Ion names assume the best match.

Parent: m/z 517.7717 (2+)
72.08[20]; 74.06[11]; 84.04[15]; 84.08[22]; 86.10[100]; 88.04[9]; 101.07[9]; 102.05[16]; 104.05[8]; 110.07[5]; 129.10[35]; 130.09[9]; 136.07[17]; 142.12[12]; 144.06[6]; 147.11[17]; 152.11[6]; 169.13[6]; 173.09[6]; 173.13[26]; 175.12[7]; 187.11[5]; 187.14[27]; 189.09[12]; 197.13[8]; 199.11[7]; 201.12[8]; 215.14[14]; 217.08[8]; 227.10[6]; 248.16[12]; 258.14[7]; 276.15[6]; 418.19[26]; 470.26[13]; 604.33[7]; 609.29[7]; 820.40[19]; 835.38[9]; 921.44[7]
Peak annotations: 147.11 y1; 248.16 y2; 604.33 y5; 820.40 y7; 921.44 y8; 215.14 b2; 129.10 y1-18; 130.09 y1-17; 197.13 b2-18; 187.14 a2; 74.06 imm(T); 84.04 imm(E-18); 84.08 imm(K-17); 86.10 imm(L/I); 88.04 imm(D); 101.07 imm(Q); 102.05 imm(E)
Proposed peptide: LTSELQDTK [99%]
Modifications: none | Formula: C43H75N11O18 | Backbone bonds with an ion: 5 of 8 | Taxon: Sparus aurata | Measured neutral mass: 1033.529 Da

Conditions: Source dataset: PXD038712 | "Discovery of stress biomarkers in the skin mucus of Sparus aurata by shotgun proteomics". Sample source (organism): Sparus aurata. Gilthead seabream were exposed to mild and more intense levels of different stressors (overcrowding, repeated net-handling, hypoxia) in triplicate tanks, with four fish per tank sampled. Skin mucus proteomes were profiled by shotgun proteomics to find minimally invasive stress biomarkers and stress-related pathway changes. Sample conditions: material: skin mucus; treatment: hypoxia. The sample was digested using trypsin. Measured on Q Exactive.